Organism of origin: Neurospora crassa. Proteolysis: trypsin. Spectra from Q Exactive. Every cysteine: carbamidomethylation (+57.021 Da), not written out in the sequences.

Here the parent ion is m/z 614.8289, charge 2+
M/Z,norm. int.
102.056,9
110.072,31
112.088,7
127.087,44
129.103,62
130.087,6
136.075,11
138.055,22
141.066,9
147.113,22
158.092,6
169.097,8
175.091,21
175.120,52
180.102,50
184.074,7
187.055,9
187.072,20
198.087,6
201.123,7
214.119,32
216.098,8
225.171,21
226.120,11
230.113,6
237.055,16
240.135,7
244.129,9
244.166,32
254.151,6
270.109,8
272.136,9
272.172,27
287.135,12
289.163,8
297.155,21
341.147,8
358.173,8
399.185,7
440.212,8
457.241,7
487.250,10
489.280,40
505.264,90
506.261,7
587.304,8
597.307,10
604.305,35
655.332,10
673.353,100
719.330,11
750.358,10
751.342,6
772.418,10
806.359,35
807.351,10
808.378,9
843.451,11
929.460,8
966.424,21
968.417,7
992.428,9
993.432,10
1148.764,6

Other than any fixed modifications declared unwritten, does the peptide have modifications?
None to report.

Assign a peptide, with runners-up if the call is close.
VNTAAVPAPSSSK
Reliability: very high

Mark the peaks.
- y1, 147.11
- y5, 505.26
- y7, 673.35
- y8, 772.42
- y9, 843.45
- b2, 214.12
- b5, 457.24
- y1-H2O, 129.10
- y1-NH3, 130.09
- y5-H2O, 487.25
- b3-H2O, 297.16
- b5-NH3, 440.21
- int TAA-H2O, 226.12
- int TAA, 244.13
- int NTA, 287.14
- int NTAA, 358.17